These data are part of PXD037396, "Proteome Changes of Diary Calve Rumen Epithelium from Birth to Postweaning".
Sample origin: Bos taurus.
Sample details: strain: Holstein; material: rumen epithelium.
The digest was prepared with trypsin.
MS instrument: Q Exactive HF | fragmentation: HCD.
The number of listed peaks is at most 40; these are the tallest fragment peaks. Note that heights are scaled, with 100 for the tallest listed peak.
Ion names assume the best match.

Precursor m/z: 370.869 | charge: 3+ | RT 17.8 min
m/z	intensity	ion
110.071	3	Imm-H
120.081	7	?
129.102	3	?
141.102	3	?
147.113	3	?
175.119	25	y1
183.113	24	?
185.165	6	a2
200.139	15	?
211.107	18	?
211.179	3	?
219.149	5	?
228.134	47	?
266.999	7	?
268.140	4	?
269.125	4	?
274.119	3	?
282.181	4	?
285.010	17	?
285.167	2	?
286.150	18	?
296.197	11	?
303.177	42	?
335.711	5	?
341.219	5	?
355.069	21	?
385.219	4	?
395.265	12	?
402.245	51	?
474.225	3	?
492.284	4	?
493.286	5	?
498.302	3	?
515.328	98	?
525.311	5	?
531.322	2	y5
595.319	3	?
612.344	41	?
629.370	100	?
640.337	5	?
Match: VLDDHSVIGR
Probability correct: 0.60
Neutral mass: 1109.585 Da